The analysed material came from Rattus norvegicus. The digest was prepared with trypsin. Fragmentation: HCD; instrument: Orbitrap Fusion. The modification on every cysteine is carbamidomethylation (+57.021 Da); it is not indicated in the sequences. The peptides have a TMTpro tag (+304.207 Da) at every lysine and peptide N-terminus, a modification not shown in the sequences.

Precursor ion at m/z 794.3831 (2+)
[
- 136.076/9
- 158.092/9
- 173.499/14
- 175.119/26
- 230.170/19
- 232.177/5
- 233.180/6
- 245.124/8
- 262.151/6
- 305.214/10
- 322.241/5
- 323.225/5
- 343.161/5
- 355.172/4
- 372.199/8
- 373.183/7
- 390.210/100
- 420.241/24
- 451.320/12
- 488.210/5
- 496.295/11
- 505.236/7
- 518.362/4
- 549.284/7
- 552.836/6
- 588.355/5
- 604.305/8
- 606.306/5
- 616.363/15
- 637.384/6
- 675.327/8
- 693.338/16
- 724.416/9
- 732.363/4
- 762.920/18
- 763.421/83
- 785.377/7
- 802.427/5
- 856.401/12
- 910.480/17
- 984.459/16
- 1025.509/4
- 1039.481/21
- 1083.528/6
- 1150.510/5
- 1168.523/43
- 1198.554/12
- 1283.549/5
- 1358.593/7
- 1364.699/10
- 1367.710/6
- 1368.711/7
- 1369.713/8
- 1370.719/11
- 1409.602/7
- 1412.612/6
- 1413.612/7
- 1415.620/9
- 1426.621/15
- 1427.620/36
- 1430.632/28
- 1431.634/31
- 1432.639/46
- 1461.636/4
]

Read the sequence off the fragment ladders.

The precursor has m/z 794.3831 and charge 2+, which gives a neutral mass of 1586.752 Da.

y ions: C-terminus first, starting mass water plus a proton (19.018):
y1 175.119: +156.101 = R
y2 262.151: +87.032 = S
y3 390.210: +128.059 = Q
y4 505.236: +115.026 = D
y5 604.305: +99.069 = V
y6 732.363: +128.058 = Q
y(n) 1039.481: +307.118 = a mass that would fit C(+57.02) + F
y(n) 1168.523: +129.042 = E
From the last y ion up to MH+: 419.24 = D with the terminal +304.21

Beginning at a proton (1.007), read the b ions from the N-terminus:
b1 420.241: +419.234 = D with the terminal +304.21
b2 549.284: +129.043 = E
b3 606.306: +57.022 = G
b4 693.338: +87.032 = S
b5 856.401: +163.063 = Y
b6 984.459: +128.058 = Q
b7 1083.528: +99.069 = V
b8 1198.554: +115.026 = D
Taking water and the last b ion from MH+ leaves 371.19 = an unread stretch

The matched peptide reads DEGSYQVDQSR and has a calculated mass of 1586.750 Da.

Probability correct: 0.99
Peaks accounted for:
| m/z | ion |
|---|---|
| 175.119 | y1 |
| 262.151 | y2 |
| 390.210 | y3 |
| 505.236 | y4 |
| 604.305 | y5 |
| 732.363 | y6 |
| 1039.481 | y9 |
| 1168.523 | y10 |
| 420.241 | b1 |
| 549.284 | b2 |
| 606.306 | b3 |
| 693.338 | b4 |
| 856.401 | b5 |
| 984.459 | b6 |
| 1083.528 | b7 |
| 1198.554 | b8 |
| 158.092 | y1-NH3 |
| 245.124 | y2-NH3 |
| 372.199 | y3-H2O |
| 373.183 | y3-NH3 |
| 488.210 | y4-NH3 |
| 1150.510 | y10-H2O |
| 675.327 | b4-H2O |
| 785.377 | precursor-H2O^2+ |
| 343.161 | QVD internal |
| 136.076 | imm Y |
| 305.214 | intact tag |